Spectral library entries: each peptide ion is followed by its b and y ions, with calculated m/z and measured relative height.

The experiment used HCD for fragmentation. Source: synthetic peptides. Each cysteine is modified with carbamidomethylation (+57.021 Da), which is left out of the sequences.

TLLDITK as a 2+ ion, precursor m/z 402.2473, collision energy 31
147.113 179 y1
215.139 380 b2
248.160 684 y2
295.181 5 y5²⁺
328.223 7 b3
351.723 11 y6²⁺
361.245 309 y3
443.250 137 b4
476.271 307 y4
556.334 10 b5
589.356 999 y5
702.440 115 y6

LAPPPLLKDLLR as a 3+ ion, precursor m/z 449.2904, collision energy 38
175.119 310 y1
185.128 227 b2
288.203 82 y2
401.287 390 y3
484.319 876 y8²⁺
516.314 445 y4
532.845 999 y9²⁺
644.409 332 y5
757.493 368 y6
870.577 270 y7
967.630 978 y8
1064.683 251 y9

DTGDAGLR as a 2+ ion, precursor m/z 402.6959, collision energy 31
175.119 231 y1
217.082 155 b2
288.203 19 y2
345.182 24 y7²⁺
345.224 227 y3
416.262 709 y4
531.289 250 y5
588.310 999 y6

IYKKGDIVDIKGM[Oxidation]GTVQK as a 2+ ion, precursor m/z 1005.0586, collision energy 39
147.113 509 y1
275.171 999 y2
277.155 528 b2
374.240 695 y3
532.309 655 y5
533.345 272 b4
705.393 790 b6
736.366 699 y7
818.477 317 b7
864.461 517 y8
977.545 359 y9
1145.656 320 b10

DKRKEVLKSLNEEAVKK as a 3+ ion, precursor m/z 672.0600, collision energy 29
147.113 999 y1
244.129 105 b2
275.208 604 y2
374.276 76 y3
378.722 121 b6²⁺
400.230 77 b3
435.264 583 b7²⁺
445.313 145 y4
499.311 761 b8²⁺
542.827 251 b9²⁺
573.330 244 y10²⁺
574.356 155 y5
599.369 275 b10²⁺
629.872 80 y11²⁺
657.368 273 b5
720.912 157 b12²⁺
756.436 215 b6
785.433 245 b13²⁺
817.441 367 y7
820.952 440 b14²⁺
869.520 494 b7
870.486 943 b15²⁺
930.525 194 y8
934.534 233 b16²⁺
997.615 94 b8
1017.557 572 y9
1145.652 147 y10

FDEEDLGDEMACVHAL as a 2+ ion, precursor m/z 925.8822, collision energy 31
263.103 903 b2
340.198 999 y3
392.145 455 b3
439.266 181 y4
521.188 212 b4
599.297 355 y5
636.215 339 b5
670.334 343 y6
749.299 58 b6
801.375 249 y7
806.320 34 b7
930.417 248 y8
1045.444 195 y9
1050.390 20 b9
1102.466 849 y10
1215.550 255 y11
1330.577 253 y12
1459.619 76 y13
1588.662 18 y14
1703.689 17 y15

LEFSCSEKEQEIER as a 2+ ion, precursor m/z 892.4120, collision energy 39
175.119 493 y1
243.134 999 b2
304.162 148 y2
390.202 88 b3
417.246 271 y3
466.246 44 y7²⁺
477.234 34 b4
546.288 167 y4
574.283 35 y9²⁺
654.298 116 y10²⁺
674.347 435 y5
697.814 136 y11²⁺
771.349 80 y12²⁺
803.389 501 y6
835.870 22 y13²⁺
931.484 482 y7
1060.527 277 y8
1110.477 18 b9
1147.559 523 y9
1307.590 297 y10
1394.622 332 y11
1541.690 137 y12
1670.733 18 y13

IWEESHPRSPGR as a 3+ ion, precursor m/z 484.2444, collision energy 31
175.119 29 y1
286.667 2 y5²⁺
300.171 67 b2
329.193 12 y3
335.193 42 y6²⁺
403.723 19 y7²⁺
416.225 17 y4
429.213 8 b3
447.239 113 y8²⁺
511.760 185 y9²⁺
558.256 6 b4
561.770 5 b9²⁺
576.281 999 y10²⁺
638.807 2 b11²⁺
669.321 718 y11²⁺
1022.513 2 y9

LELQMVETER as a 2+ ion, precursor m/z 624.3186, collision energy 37
175.119 360 y1
243.134 946 b2
304.162 52 y2
317.164 8 y5²⁺
356.218 82 b3
405.209 264 y3
484.277 16 b4
534.252 356 y4
615.317 20 b5
633.320 541 y5
764.361 999 y6
892.419 499 y7
1005.503 534 y8
1134.546 104 y9

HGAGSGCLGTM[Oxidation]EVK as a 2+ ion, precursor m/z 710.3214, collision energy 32
147.113 330 y1
195.088 999 b2
246.181 390 y2
266.125 313 b3
323.146 88 b4
370.661 38 b8²⁺
375.224 101 y3
399.172 46 b9²⁺
410.178 88 b5
449.695 66 b10²⁺
467.200 50 b6
522.259 78 y4
523.213 57 b11²⁺
587.734 78 b12²⁺
623.307 46 y5
627.230 133 b7
680.328 263 y6
740.314 289 b8
793.412 87 y7
797.336 183 b9
898.384 144 b10
953.443 65 y8
1010.465 91 y9
1045.419 92 b11
1097.497 73 y10
1154.518 238 y11
1174.462 299 b12
1225.555 304 y12
1273.530 136 b13
1282.577 455 y13

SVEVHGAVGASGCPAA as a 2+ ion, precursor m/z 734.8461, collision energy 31
161.092 59 y2
187.108 61 b2
258.145 999 y3
316.150 56 b3
552.278 116 b5
609.299 121 b6
680.336 236 b7
779.405 257 b8
836.426 108 b9
907.463 215 b10
994.495 79 b11
1051.517 108 b12
1054.474 43 y12
1211.547 371 b13